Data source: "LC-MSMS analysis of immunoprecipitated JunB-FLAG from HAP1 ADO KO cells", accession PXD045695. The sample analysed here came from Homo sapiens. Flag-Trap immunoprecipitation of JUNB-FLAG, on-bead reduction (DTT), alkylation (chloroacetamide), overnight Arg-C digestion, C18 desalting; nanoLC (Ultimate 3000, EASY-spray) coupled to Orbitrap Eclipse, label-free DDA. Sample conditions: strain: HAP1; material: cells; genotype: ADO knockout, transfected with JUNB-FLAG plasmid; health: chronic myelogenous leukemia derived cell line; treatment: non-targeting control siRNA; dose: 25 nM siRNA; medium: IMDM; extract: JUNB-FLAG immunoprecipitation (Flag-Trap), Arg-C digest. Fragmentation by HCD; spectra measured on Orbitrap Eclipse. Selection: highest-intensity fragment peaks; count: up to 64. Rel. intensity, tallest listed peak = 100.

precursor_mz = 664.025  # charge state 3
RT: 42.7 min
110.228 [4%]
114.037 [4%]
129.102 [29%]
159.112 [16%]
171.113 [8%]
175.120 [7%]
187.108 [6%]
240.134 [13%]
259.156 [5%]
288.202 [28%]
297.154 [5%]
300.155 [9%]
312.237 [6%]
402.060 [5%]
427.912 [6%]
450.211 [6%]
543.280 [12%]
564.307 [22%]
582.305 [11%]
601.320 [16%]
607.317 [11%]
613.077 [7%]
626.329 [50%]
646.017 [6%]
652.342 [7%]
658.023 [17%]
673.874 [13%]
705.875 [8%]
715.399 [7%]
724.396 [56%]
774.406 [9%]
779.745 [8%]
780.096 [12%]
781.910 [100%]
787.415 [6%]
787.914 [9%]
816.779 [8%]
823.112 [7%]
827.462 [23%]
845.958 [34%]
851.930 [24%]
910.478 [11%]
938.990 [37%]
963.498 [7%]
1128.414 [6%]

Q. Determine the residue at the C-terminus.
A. It is arginine (R).

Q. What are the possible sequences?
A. LGEKDTSLYRPALEELR
Probability correct: 99%

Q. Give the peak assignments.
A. y13^2 781.910 | y12^2 724.396 | y16^3 626.329 | y16^2 938.990 | y14^2 845.958 | y2 288.202 | b15^2 851.930 | y7 827.462 | y14^3 564.307 | parent-H2O^3 658.023 | y11^2 673.874 | b5 543.280 | y15^2 910.478 | b10^2 582.305 | b3 300.155 | b14^2+i 787.914 | b2 171.113 | y1 175.120 | y12-H2O^2 715.399 | b14^2 787.415